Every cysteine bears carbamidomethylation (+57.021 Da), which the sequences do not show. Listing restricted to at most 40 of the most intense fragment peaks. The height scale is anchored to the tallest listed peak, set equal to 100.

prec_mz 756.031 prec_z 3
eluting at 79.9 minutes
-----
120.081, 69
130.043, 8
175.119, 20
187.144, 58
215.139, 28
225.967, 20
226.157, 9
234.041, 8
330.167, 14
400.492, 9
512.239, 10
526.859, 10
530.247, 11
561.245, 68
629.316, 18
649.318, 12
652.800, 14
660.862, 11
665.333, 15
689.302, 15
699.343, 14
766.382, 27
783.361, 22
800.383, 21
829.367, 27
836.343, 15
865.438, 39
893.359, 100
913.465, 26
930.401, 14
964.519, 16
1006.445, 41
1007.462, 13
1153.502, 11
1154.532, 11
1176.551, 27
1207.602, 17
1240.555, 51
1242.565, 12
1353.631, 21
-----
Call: TLDEAVGNIISFLGM(ox)QPCER (secure)
Molecular formula: C96H156N26O33S2
Cleavages seen: 13 of 19
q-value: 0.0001
Annotated peaks: y7 = 893.359 | F immonium = 120.081 | y4 = 561.245 | a2 = 187.144 | y10 = 1240.555 | y8 = 1006.445 | b2 = 215.139 | y7-CH4SO = 829.367 | y10-CH4SO = 1176.551 | b9 = 913.465 | b8-NH3 = 783.361 | y11 = 1353.631 | b8 = 800.383 | y1 = 175.119 | b6 = 629.316 | y5 = 689.302 | y6 = 836.343 | b3 = 330.167 | b5 = 530.247 | b5-H2O = 512.239

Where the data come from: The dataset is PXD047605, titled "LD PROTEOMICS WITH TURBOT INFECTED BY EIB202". The biological material was derived from Scophthalmus maximus. Conditions of this sample: material: liver lipid droplets; time: 48 hours post-injection; treatment: PBS injection (control). The sample was digested using trypsin. Mass spectrometer: Q Exactive HF. Fragmentation method: HCD.